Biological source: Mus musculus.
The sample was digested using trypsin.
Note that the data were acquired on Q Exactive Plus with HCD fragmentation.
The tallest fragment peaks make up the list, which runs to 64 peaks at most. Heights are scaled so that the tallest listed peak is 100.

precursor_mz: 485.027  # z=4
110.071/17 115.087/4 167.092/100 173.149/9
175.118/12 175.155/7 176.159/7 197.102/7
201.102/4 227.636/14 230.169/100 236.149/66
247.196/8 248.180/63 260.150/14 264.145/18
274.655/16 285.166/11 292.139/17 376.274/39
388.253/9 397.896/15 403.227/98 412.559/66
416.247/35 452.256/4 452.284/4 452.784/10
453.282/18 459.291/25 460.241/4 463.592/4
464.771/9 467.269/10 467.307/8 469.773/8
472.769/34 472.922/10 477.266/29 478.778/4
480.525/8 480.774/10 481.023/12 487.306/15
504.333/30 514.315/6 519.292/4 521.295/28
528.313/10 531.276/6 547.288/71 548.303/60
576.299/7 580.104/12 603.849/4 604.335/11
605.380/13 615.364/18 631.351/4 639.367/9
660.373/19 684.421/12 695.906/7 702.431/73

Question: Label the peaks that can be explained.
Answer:
mz,ion
376.274,y1
504.333,y2
605.380,y3
702.431,y4
603.849,y8++
639.367,y9++
695.906,y10++
416.247,b1
547.288,b2
660.373,b3
472.769,b6++
521.295,b7++
412.559,b8+++
487.306,y2-NH3
684.421,y4-H2O
388.253,a1
519.292,a2
480.525,parent-H2O++++
480.774,parent-NH3++++
285.166,int AGR
110.071,H immonium
230.169,intact tag
481.023,parent-NH3++++ 13C

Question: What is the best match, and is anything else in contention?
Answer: (tmt)-WMLAGRPH(cam)PTQK(tmt) (strong)